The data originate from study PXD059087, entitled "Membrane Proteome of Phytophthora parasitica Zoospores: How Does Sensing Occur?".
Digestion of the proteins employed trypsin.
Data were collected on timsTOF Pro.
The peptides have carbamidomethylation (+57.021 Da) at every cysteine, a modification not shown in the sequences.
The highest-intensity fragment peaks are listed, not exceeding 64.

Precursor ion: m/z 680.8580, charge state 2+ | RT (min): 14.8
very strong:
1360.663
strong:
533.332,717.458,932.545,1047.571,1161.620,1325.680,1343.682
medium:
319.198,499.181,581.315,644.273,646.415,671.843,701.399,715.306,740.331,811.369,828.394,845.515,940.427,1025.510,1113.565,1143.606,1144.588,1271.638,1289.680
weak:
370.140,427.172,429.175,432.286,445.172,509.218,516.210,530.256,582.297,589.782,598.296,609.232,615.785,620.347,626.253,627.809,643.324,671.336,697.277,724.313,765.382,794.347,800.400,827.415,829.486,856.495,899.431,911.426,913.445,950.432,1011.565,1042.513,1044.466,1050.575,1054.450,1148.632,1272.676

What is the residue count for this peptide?
It has 13 residues.

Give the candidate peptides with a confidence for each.
1. AQNDSQAITLATK	99%

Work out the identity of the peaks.
y3 at 319.20, b4 at 429.18, y4 at 432.29, int QNDS at 445.17, b5-NH3 at 499.18, b5 at 516.21, y5 at 533.33, y11^2+ at 581.32, b6-H2O at 626.25, b6 at 644.27, y6 at 646.42, b7 at 715.31, y7 at 717.46, a8 at 800.40, b8-NH3 at 811.37, b8 at 828.39, y8 at 845.52, b9-H2O at 911.43, y9 at 932.55, b10-NH3 at 1025.51, b10 at 1042.51, y10 at 1047.57, b11 at 1113.57, y11-H2O at 1143.61, y11-NH3 at 1144.59, y11 at 1161.62, y12 at 1289.68

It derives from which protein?
DENN domain-containing protein 5B (AM587_10005857, W2GB20), residues 314 to 326 (shared; other genes: 1).

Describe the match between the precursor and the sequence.
Theoretical m/z 680.8570; mass error +1.5 ppm.

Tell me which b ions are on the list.
b4, b5, b6, b7, b8, b10 and b11.